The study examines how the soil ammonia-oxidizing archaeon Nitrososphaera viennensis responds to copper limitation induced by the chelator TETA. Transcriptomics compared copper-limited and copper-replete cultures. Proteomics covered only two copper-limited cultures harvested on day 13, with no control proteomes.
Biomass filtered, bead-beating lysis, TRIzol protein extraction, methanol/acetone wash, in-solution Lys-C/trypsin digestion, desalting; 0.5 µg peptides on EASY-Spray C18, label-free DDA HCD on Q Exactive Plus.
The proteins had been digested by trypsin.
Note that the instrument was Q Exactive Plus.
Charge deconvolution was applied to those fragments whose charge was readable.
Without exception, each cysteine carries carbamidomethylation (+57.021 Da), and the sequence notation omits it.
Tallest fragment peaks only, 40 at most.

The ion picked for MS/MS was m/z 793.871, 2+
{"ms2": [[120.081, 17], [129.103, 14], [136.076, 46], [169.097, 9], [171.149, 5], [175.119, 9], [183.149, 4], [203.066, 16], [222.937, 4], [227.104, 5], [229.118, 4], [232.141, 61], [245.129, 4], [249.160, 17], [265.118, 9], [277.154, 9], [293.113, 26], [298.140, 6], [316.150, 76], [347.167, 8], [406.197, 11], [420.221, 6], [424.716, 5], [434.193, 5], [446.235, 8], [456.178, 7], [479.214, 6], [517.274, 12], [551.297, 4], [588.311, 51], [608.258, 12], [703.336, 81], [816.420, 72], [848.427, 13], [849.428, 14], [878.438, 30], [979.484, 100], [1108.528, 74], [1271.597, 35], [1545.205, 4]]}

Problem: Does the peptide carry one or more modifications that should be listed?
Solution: None.

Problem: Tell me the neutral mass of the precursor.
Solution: It is 1585.727 Da, since (m/z − 1.00728) × 2 gives that value.

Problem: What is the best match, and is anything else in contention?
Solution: SDLYEYIDAAVDGR
Confidence: 0.99
Close rivals: none

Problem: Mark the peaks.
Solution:
175.119  y1 +R
232.141  y2 +G
347.167  y3 +D
446.235  y4 +V
517.274  y5 +A
588.311  y6 +A
703.336  y7 +D
816.420  y8 +I
979.484  y9 +Y
1108.528  y10 +E
1271.597  y11 +Y
203.066  b2 +SD
316.150  b3 +L
479.214  b4 +Y
608.258  b5 +E
298.140  b3-18
229.118  internal DL
249.160  internal LY-28
265.118  internal YE-28
277.154  internal LY
293.113  internal YE
406.197  internal LYE
456.178  internal YEY
136.076  imm. Y

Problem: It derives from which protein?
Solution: Phosphoribosylamine--glycine ligase (purD, A0A060HHQ0), residues 352 to 365.